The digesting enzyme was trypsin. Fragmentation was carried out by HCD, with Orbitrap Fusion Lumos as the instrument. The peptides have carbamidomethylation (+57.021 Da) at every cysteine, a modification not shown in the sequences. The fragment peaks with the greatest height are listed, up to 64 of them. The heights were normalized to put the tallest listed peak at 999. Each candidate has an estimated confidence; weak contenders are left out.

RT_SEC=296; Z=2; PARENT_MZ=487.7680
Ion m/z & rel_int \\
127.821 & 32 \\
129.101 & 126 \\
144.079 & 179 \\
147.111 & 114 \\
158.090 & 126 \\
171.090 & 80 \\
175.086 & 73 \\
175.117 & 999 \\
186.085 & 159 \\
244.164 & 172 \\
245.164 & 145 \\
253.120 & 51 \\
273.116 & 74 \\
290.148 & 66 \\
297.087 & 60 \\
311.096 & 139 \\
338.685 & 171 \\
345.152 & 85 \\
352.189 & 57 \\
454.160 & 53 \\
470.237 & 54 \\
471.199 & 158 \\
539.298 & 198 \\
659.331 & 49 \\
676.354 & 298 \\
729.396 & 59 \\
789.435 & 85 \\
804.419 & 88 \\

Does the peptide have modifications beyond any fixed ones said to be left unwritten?
No, there is none to report.

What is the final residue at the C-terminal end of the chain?
Arginine (R).

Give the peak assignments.
175.117 -> y1+ +R; 539.298 -> y4+ +NHI; 676.354 -> y5+ +H; 338.685 -> y5++; 789.435 -> y6+ +I; 186.085 -> b2+ +NA; 659.331 -> y5-NH3+; 158.090 -> a2+

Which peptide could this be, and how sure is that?
NAIHNHIR
Confidence: 95%

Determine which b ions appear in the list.
b2.

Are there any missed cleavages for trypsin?
No, none.

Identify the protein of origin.
Huntingtin (Htt, P42859), residues 1396 to 1403.